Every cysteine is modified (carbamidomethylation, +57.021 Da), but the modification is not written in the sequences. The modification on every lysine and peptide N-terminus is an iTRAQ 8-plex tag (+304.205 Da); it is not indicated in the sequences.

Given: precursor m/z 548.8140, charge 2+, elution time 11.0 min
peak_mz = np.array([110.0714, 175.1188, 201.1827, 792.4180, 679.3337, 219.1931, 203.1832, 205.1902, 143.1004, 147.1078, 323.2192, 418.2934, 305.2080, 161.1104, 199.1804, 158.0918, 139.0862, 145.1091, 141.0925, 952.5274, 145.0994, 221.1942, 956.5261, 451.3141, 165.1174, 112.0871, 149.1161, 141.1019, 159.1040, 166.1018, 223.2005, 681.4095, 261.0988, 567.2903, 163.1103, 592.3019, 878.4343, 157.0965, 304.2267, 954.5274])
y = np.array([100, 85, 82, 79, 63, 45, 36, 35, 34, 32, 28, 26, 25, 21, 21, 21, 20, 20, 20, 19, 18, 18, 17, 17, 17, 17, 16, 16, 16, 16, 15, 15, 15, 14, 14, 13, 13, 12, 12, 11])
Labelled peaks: 175.1188 [y1]; 592.3019 [y6]; 679.3337 [y7]; 418.2934 [b1]; 158.0918 [y1-NH3]; 112.0871 [immonium R-NH3]
ID: ISASSATR, good
PTMs: only the fixed ones
Molecular formula: C38[13C]7H81N14[15N]O16
Theoretical neutral mass: 1095.6191 Da

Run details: The protein sample was treated with trypsin for digestion. Mass spectrometer used: Q Exactive.